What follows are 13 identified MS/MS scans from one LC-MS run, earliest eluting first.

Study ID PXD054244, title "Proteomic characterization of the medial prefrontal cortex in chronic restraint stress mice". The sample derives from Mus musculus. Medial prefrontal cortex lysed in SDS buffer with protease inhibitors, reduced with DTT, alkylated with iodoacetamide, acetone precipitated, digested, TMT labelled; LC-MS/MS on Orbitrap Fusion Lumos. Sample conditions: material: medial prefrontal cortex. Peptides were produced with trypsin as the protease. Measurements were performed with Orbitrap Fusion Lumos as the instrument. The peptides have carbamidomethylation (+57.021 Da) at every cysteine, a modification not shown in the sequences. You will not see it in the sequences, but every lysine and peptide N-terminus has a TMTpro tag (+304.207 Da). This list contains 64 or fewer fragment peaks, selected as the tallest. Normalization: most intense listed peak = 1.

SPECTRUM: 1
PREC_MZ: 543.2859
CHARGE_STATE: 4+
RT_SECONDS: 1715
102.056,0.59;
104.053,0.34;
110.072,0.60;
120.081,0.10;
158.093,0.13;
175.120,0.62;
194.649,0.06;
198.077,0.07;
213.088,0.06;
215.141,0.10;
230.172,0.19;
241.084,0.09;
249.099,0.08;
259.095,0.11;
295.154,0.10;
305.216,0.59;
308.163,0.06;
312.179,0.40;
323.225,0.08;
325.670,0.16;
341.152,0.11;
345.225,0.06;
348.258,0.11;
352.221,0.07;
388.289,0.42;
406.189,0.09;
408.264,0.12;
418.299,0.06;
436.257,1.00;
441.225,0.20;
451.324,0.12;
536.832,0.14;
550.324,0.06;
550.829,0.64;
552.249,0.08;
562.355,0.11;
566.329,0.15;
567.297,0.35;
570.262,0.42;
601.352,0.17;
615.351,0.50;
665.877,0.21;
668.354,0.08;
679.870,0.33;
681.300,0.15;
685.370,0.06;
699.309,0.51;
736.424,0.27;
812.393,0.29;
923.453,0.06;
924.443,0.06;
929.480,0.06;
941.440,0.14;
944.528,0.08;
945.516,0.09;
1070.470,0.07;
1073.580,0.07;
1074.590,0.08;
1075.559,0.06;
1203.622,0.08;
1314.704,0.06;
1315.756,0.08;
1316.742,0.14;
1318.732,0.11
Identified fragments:
- y1 +R, 175.120
- y2 +H, 312.179
- y3 +E, 441.225
- y4 +E, 570.262
- y5 +E, 699.309
- y6 +L, 812.393
- y7 +E, 941.440
- y8 +E, 1070.470
- b1 +M, 436.257
- b2 +M, 567.297
- b4++ +TK, 550.829
- b5++ +E, 615.351
- b6++ +E, 679.870
- y1-NH3, 158.093
- y2-NH3, 295.154
- y4-H2O, 552.249
- y5-H2O, 681.300
- y5-H2O++, 341.152
- a1, 408.264
- int(EE-H2O), 241.084
- int(EE), 259.095
- int(KE), 562.355
- imm(E), 102.056
- imm(M), 104.053
- imm(H), 110.072
- whole tag, 305.216
Proposed peptide: MMTKEELEEEHR, probability 99%
Mods: only the fixed ones; Protein: Matrix-remodeling-associated protein 7 (Mxra7, Q9CZH7); Order not shown by the fragments: T3-K4

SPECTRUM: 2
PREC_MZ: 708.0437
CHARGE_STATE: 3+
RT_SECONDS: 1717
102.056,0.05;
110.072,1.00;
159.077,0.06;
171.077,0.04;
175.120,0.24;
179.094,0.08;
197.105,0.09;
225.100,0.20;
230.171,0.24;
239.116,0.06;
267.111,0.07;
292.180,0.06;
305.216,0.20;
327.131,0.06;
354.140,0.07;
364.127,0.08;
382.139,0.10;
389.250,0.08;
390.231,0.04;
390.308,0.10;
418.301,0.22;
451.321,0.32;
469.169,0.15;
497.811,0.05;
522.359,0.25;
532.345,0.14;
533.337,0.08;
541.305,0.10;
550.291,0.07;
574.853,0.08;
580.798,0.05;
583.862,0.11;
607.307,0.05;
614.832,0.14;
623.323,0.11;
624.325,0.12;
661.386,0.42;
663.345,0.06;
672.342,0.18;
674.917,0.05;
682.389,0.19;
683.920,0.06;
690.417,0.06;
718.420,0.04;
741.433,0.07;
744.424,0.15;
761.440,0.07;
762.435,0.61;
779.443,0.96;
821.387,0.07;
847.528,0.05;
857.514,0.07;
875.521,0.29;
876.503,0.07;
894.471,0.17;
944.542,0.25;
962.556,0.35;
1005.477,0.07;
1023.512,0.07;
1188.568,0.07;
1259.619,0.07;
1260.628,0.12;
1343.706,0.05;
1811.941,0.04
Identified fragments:
- y1 +K, 451.321
- y2 +A, 522.359
- y3 +C, 682.389
- y4 +P, 779.443
- y4++, 390.231
- y5 +D, 894.471
- y6 +E, 1023.512
- y7++ +H, 580.798
- b1 +I, 418.301
- b2 +N, 532.345
- b3 +E, 661.386
- b4 +T, 762.435
- b5 +I, 875.521
- b6 +S, 962.556
- b8++ +HE, 614.832
- b9++ +D, 672.342
- b4-H2O, 744.424
- b5-H2O, 857.514
- b6-H2O, 944.542
- b7-H2O++, 541.305
- b9-H2O++, 663.345
- a1, 390.308
- a5, 847.528
- int(SH-CO), 197.105
- int(SH), 225.100
- int(HE-CO), 239.116
- int(HE), 267.111
- int(SHE), 354.140
- int(HED-H2O), 364.127
- int(HED), 382.139
- int(SHED), 469.169
- imm(E), 102.056
- imm(H), 110.072
- whole tag, 305.216
Proposed peptide: INETISHEDPCAK, probability 99%
Mods: only the fixed ones; Protein: Ran-binding protein 6 (Ranbp6, Q8BIV3); Order not shown by the fragments: none

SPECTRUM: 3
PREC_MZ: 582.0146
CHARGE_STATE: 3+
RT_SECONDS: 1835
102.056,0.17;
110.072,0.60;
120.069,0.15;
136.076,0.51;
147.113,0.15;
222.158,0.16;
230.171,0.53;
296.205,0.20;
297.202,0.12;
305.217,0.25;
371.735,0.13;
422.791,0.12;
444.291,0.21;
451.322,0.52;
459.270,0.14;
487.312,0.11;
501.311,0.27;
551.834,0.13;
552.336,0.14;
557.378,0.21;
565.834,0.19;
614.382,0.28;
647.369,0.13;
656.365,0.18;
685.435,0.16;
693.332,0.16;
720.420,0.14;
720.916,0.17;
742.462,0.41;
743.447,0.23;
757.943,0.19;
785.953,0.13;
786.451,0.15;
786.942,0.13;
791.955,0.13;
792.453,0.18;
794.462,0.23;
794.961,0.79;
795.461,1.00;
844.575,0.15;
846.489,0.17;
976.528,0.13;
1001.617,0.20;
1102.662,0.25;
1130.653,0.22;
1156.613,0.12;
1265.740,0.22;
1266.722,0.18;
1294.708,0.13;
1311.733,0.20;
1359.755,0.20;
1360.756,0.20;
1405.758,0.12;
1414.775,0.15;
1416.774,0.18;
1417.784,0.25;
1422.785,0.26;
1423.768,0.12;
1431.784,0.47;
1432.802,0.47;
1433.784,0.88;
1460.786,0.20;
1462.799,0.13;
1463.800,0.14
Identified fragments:
- y1 +K, 451.322
- y2 +Y, 614.382
- y3 +E, 743.447
- b6, 1001.617
- b6++, 501.311
- b7 +E, 1130.653
- b7++, 565.834
- b8++ +Y, 647.369
- y8-H2O, 1265.740
- y8-NH3, 1266.722
- b2-NH3, 557.378
- b3-NH3, 685.435
- b4-NH3, 742.462
- b4-NH3++, 371.735
- a7, 1102.662
- imm(E), 102.056
- imm(Y), 136.076
- whole tag, 305.217
Proposed peptide: RIQGIEEYK, probability 90%
Mods: only the fixed ones; Protein: Cytoplasmic dynein 1 light intermediate chain 1 (Dync1li1, Q8R1Q8); Order not shown by the fragments: R1-E6

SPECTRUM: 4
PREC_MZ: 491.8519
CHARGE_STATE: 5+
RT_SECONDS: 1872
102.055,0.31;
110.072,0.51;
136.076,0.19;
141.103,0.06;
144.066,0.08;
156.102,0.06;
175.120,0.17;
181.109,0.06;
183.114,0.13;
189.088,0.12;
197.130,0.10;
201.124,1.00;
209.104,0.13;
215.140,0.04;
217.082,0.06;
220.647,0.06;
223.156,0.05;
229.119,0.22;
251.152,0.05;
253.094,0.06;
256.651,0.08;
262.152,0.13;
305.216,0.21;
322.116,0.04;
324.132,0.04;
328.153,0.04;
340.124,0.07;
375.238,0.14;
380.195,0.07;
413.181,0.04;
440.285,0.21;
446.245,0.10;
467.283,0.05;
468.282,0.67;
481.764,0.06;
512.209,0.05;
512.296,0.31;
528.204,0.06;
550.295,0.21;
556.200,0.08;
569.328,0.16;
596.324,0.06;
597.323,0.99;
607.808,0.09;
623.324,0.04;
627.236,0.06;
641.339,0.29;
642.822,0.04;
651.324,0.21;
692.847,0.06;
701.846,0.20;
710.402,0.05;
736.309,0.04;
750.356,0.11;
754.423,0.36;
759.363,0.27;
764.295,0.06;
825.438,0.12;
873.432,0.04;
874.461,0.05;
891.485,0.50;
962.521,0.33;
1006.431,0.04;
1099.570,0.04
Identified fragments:
- y1 +R, 175.120
- y2 +S, 262.152
- y3 +I, 375.238
- y4 +H, 512.296
- y4++, 256.651
- y5 +E, 641.339
- y6 +L, 754.423
- y7 +H, 891.485
- y7++, 446.245
- y8 +A, 962.521
- y8++, 481.764
- y9 +H, 1099.570
- y9++, 550.295
- y10++ +D, 607.808
- y11++ +S, 651.324
- y12++ +T, 701.846
- y13++ +D, 759.363
- b1 +Y, 468.282
- b2 +E, 597.323
- b3 +I, 710.402
- b4 +D, 825.438
- y5-H2O, 623.324
- y7-NH3, 874.461
- y12-H2O++, 692.847
- y13-H2O++, 750.356
- a1, 440.285
- a2, 569.328
- int(HA-CO), 181.109
- int(IS-H2O), 183.114
- int(TS), 189.088
- int(IS), 201.124
- int(HA), 209.104
- int(DT), 217.082
- int(HL-CO), 223.156
- int(ID), 229.119
- int(HL), 251.152
- int(DH), 253.094
- int(DHA), 324.132
- int(HLE), 380.195
- imm(E), 102.055
- imm(H), 110.072
- imm(Y), 136.076
- whole tag, 305.216
Proposed peptide: YEIDLDTSDHAHLEHISR, probability 99%
Mods: only the fixed ones; Protein: ATP-dependent 6-phosphofructokinase, muscle type (Pfkm, P47857); Order not shown by the fragments: none

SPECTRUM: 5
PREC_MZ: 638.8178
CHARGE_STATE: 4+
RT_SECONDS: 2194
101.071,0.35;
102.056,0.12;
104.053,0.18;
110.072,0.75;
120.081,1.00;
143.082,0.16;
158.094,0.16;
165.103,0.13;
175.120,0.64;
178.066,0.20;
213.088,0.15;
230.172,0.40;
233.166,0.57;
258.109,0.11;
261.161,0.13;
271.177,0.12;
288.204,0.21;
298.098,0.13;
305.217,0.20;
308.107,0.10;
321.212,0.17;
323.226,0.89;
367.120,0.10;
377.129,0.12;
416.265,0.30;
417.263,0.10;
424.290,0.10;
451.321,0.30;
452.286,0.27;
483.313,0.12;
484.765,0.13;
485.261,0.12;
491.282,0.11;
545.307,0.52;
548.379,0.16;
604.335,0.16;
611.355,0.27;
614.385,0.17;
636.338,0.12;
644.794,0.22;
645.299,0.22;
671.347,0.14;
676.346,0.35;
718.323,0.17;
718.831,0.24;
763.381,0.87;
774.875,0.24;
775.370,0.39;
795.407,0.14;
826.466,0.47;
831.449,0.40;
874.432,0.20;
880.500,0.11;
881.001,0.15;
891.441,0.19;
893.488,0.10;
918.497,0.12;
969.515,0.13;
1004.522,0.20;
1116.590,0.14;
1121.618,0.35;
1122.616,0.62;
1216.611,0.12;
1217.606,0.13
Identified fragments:
- y1 +R, 175.120
- y2 +I, 288.204
- y3 +Q, 416.265
- y4 +E, 545.307
- y5 +M, 676.346
- y6 +S, 763.381
- y7 +Q, 891.441
- y8 +L, 1004.522
- y10 +PD, 1216.611
- b11++, 774.875
- y1-NH3, 158.094
- y2-NH3, 271.177
- imm(Q), 101.071
- imm(E), 102.056
- imm(M), 104.053
- imm(H), 110.072
- imm(F), 120.081
- whole tag, 305.217
- b11++ isotope, 775.370
- y10 isotope, 1217.606
Proposed peptide: IFCCHGGLSPDLQSMEQIR, probability 98%
Mods: only the fixed ones; Order not shown by the fragments: I1-S9, P10-D11

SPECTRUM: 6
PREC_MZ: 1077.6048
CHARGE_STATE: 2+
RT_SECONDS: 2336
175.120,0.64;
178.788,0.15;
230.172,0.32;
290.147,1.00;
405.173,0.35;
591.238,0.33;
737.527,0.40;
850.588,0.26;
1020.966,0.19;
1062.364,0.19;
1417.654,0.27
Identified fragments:
- y1 +R, 175.120
- y2 +D, 290.147
- y3 +D, 405.173
- y5 +AD, 591.238
- y13, 1417.654
- b1 +K, 737.527
- b2 +I, 850.588
Proposed peptide: KILDSVGIEADDDR, probability 90%
Mods: only the fixed ones; Protein: Large ribosomal subunit protein P2 (Rplp2, P99027); Order not shown by the fragments: L3-E9, A10-D11

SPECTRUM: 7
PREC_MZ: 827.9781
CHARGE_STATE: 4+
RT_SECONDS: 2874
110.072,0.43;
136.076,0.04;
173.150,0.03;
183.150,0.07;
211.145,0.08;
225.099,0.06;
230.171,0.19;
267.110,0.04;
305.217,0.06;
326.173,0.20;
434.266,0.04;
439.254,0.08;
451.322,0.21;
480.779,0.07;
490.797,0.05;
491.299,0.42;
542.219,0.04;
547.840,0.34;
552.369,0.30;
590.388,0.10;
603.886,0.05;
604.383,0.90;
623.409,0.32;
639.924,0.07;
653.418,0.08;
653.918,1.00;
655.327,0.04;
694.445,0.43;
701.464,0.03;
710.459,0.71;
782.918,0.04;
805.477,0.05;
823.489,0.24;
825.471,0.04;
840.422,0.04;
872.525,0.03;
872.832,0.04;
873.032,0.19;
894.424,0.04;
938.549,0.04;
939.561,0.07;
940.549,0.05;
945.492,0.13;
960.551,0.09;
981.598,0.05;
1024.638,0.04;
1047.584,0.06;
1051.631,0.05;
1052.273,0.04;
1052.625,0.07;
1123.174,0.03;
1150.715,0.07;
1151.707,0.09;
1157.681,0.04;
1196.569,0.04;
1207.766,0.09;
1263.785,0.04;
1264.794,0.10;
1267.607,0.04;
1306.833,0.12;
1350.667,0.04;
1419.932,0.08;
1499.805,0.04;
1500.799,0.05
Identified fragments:
- y1 +K, 451.322
- y2 +T, 552.369
- y3 +A, 623.409
- y4 +A, 694.445
- y5 +E, 823.489
- y6 +H, 960.551
- y6++, 480.779
- y7 +S, 1047.584
- y10 +DTS, 1350.667
- y12++ +LT, 782.918
- y13++ +D, 840.422
- y15++ +PL, 945.492
- b1 +E, 434.266
- b3 +KD, 981.598
- b3++, 491.299
- b4++ +I, 547.840
- b5 +L, 1207.766
- b5++, 604.383
- b6 +V, 1306.833
- b6++, 653.918
- b7 +L, 1419.932
- b7++, 710.459
- b10++ +PLD, 873.032
- y5-H2O, 805.477
- b7-H2O++, 701.464
- int(LP-CO), 183.150
- int(LP), 211.145
- int(SH), 225.099
- int(HE), 267.110
- int(PLD), 326.173
- int(LPLD), 439.254
- imm(H), 110.072
- whole tag, 305.217
Proposed peptide: EKDILVLPLDLTDTSSHEAATK, probability 99%
Mods: only the fixed ones; Protein: Dehydrogenase/reductase SDR family member 7 (Dhrs7, Q9CXR1); Order not shown by the fragments: K2-D3, P8-L9, L11-T12, D13-S15

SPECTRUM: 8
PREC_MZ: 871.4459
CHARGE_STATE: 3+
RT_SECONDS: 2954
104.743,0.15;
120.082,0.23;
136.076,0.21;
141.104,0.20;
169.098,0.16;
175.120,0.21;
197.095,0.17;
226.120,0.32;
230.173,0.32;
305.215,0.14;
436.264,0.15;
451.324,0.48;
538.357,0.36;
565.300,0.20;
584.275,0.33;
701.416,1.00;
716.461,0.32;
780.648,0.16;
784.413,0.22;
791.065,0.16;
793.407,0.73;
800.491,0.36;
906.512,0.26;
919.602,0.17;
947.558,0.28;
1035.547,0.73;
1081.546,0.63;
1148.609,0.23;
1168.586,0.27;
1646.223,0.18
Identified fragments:
- y1 +R, 175.120
- y10, 784.413
- y13 +PAE, 1081.546
- y14 +S, 1168.586
- b1 +M, 436.264
- b2 +E, 565.300
- b4 +LD, 793.407
- b5 +L, 906.512
- b6 +E, 1035.547
- b7 +L, 1148.609
- int(PAG), 226.120
- whole tag, 305.215
Proposed peptide: MELDLELPAGASPAEGGGPGGGGLR, probability 90%
Mods: only the fixed ones; Protein: P2R1A-PPP2R2A-interacting phosphatase regulator 1 (Pabir1, Q9DB52); Order not shown by the fragments: L3-D4, P8-A11, P13-E15, G16-L24

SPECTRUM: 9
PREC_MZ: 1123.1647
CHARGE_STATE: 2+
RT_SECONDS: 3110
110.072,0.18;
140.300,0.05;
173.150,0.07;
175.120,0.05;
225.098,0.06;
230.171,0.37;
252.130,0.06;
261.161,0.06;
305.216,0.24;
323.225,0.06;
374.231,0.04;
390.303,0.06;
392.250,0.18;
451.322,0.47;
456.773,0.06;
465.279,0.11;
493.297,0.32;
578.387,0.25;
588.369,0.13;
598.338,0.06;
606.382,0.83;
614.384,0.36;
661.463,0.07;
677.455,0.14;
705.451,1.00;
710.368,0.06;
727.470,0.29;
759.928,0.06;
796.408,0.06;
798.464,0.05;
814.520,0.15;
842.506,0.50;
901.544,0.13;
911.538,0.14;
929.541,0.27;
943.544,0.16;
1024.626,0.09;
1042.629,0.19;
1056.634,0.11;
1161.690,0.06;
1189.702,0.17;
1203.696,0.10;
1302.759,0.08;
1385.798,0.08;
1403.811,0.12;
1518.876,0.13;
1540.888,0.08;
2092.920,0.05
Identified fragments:
- y1 +K, 451.322
- y2 +Y, 614.384
- y3 +L, 727.470
- y5 +TD, 943.544
- y6 +L, 1056.634
- y7 +F, 1203.696
- y10 +HSL, 1540.888
- b1 +S, 392.250
- b2 +T, 493.297
- b3 +L, 606.382
- b4 +V, 705.451
- b5 +H, 842.506
- b6 +S, 929.541
- b7 +L, 1042.629
- b8 +F, 1189.702
- b9 +L, 1302.759
- b10 +T, 1403.811
- b11 +D, 1518.876
- b11++, 759.928
- b3-H2O, 588.369
- b6-H2O, 911.538
- b7-H2O, 1024.626
- b10-H2O, 1385.798
- a3, 578.387
- a4, 677.455
- a5, 814.520
- a6, 901.544
- int(HS), 225.098
- int(LF), 261.161
- imm(H), 110.072
- whole tag, 305.216
Proposed peptide: STLVHSLFLTDLYK, probability 99%
Mods: only the fixed ones; Order not shown by the fragments: none

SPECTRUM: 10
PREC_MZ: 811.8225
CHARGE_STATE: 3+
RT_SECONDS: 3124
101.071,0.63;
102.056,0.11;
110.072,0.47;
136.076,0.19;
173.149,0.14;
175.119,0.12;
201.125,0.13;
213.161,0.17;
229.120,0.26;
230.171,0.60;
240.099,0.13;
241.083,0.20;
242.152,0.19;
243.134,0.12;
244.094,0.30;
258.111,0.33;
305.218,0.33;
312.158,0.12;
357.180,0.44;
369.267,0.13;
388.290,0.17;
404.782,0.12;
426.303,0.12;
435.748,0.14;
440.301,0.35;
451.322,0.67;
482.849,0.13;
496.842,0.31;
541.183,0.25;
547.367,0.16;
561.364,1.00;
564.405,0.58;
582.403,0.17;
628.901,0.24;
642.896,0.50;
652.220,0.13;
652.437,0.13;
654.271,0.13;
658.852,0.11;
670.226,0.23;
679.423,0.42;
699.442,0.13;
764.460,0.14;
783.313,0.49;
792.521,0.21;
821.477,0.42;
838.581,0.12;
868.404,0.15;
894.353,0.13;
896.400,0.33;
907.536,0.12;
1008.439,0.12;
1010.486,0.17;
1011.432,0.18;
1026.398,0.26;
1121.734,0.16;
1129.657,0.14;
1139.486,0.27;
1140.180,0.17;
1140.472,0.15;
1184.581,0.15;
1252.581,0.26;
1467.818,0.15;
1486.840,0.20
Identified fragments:
- y1 +K, 451.322
- y2 +L, 564.405
- y3 +D, 679.423
- y4 +I, 792.521
- y5 +D, 907.536
- b1++ +K, 369.267
- b2++ +A, 404.782
- b3++ +A, 440.301
- b4++ +L, 496.842
- b5 +E, 1121.734
- b5++, 561.364
- b6++ +Y, 642.896
- b7++ +L, 699.442
- b9++ +ED, 821.477
- imm(E), 102.056
- imm(Y), 136.076
- whole tag, 305.218
Proposed peptide: KAALEYLEDIDLK, probability 99%
Mods: only the fixed ones; Protein: Peroxiredoxin-like 2A (Prxl2a, Q9CYH2); Order not shown by the fragments: none

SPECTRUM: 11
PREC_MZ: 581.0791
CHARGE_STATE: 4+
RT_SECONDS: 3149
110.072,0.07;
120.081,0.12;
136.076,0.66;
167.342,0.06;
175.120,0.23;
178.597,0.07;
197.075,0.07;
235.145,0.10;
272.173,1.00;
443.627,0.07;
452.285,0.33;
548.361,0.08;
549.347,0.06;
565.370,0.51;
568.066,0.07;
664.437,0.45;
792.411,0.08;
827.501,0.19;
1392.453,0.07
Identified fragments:
- y1 +R, 175.120
- y2 +P, 272.173
- b1 +F, 452.285
- b2 +L, 565.370
- b3 +V, 664.437
- b4 +Y, 827.501
- int(DEKD), 792.411
- imm(F), 120.081
- imm(Y), 136.076
Proposed peptide: FLVYVANFDEKDPR, probability 90%
Mods: only the fixed ones; Protein: Rab GDP dissociation inhibitor beta (Gdi2, Q61598); Order not shown by the fragments: V5-D12

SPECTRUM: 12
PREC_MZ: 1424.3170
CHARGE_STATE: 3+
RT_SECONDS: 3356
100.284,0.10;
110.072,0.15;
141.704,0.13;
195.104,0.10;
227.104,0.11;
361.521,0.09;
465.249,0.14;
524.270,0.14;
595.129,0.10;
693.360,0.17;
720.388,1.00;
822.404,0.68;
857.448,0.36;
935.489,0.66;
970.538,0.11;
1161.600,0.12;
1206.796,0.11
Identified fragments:
- y4, 524.270
- y6 +PV, 720.388
- y7 +H, 857.448
- y8 +L, 970.538
- b1 +C, 465.249
- b3 +VE, 693.360
- b4 +E, 822.404
- b5 +L, 935.489
- b7 +PE, 1161.600
- int(PE), 227.104
- imm(H), 110.072
Proposed peptide: CVEELPEWNFDGSSTFQSEGSNSDMYLHPVAMFR, probability 90%
Mods: only the fixed ones; Protein: Glutamine synthetase (Glul, P15105); Order not shown by the fragments: V2-E3, P6-E7, W8-Y26, P29-V30, A31-R34

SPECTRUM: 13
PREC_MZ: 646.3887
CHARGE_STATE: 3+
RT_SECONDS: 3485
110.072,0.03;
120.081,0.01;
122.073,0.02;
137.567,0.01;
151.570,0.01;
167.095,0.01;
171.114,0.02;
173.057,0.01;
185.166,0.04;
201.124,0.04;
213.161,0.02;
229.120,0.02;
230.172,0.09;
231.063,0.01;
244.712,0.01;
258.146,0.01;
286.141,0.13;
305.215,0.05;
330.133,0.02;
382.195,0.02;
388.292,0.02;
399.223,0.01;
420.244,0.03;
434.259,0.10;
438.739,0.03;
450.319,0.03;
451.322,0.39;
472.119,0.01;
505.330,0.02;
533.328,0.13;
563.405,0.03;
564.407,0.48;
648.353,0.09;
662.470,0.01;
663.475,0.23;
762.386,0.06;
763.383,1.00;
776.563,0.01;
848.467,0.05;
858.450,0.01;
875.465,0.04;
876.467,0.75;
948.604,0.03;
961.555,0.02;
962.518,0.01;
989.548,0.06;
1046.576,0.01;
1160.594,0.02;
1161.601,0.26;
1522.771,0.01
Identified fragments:
- y1 +K, 451.322
- y2 +L, 564.407
- y3 +V, 663.475
- y4 +I, 776.563
- y6 +GD, 948.604
- b1 +E, 434.259
- b2 +V, 533.328
- b3 +D, 648.353
- b4 +D, 763.383
- b5 +L, 876.467
- b6 +I, 989.548
- b7 +G, 1046.576
- b8 +D, 1161.601
- b5-H2O, 858.450
- a2, 505.330
- a5, 848.467
- a6, 961.555
- int(IG), 171.114
- int(GD), 173.057
- int(IV-CO), 185.166
- int(DL-CO), 201.124
- int(IV), 213.161
- int(DL), 229.120
- int(DD), 231.063
- int(IGD), 286.141
- int(VDD), 330.133
- int(DLIG), 399.223
- whole tag, 305.215
Proposed peptide: EVDDLIGDIVLK, probability 99%
Mods: only the fixed ones; Protein: Bis(5'-adenosyl)-triphosphatase enpp4 (Enpp4, Q8BTJ4); Order not shown by the fragments: none